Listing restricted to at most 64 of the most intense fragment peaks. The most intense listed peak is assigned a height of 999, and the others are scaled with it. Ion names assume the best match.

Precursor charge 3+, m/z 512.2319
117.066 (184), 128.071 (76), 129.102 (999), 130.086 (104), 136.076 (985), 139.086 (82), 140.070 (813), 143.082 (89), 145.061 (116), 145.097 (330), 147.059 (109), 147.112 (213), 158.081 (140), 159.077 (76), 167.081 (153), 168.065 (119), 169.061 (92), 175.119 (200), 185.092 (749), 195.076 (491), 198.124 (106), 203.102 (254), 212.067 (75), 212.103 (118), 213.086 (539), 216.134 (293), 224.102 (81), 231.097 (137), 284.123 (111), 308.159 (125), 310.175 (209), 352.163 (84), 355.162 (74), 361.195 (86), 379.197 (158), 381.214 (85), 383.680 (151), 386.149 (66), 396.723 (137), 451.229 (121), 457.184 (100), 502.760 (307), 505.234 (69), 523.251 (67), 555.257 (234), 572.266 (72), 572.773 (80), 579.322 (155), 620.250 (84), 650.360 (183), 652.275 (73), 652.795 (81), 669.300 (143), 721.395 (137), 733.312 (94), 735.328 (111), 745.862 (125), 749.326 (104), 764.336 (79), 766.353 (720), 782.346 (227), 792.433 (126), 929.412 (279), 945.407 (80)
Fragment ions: none
Peptide: no peptide assigned

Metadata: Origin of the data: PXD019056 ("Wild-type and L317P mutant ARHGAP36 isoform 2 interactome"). The origin of the sample is Mus musculus. NIH-3T3 cells expressing LAP-tagged ARHGAP36 (24 h post-transduction) lysed; anti-GFP capture, PreScission elution, S-protein agarose purification; on-bead DTT/acrylamide reduction-alkylation and Trypsin/LysC digestion; nanoLC-MS/MS (Q Exactive HF-X or Orbitrap Fusion), Byonic search, spectral counting. The sample: strain: NIH-3T3; material: fibroblast cells; treatment: retroviral transduction of ARHGAP36-LAP; time: 24 hours after transduction; medium: DMEM with 10% calf serum; extract: LAP tandem affinity purification (anti-GFP and S-protein beads), on-bead digest. Proteins were subjected to digestion with trypsin.